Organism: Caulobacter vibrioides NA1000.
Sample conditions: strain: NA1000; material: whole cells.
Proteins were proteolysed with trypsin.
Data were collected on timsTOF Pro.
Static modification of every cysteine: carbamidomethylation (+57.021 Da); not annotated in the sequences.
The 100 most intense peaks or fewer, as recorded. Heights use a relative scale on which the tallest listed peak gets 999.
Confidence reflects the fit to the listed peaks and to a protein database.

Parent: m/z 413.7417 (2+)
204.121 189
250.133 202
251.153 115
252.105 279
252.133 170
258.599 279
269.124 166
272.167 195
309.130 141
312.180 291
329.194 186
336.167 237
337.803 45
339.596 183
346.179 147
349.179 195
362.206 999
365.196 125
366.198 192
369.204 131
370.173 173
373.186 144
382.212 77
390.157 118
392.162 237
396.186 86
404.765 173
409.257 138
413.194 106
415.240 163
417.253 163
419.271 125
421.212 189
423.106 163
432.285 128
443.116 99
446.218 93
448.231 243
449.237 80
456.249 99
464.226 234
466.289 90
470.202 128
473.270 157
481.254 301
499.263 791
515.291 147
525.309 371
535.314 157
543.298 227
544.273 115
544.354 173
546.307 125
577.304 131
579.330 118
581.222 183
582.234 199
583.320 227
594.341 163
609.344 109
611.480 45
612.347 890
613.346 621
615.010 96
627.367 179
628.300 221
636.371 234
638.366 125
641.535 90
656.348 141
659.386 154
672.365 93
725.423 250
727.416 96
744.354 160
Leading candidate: TLLHNTK - 98%
Mods: none | Molecular formula: C36H63N11O11 | Calculated monoisotopic mass: 825.4709 Da | Intensity explained: 30% | Backbone bonds with an ion: 5 of 6 | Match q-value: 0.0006 | Source protein: Aspartate protease (CCNA_00508, A0A0H3C3W8) | Taxon: Caulobacter vibrioides | Neutral mass: 825.469 Da | Residues whose order the peaks leave open: T6-K7
What each peak is: y4++ at 250.133 | y3+ at 362.206 | int LHN at 365.196 | y4-H2O+ at 481.254 | y4+ at 499.263 | b5+ at 579.330 | y5-H2O+ at 594.341 | y5+ at 612.347 | y5+ M+1 at 613.346 | y6+ at 725.423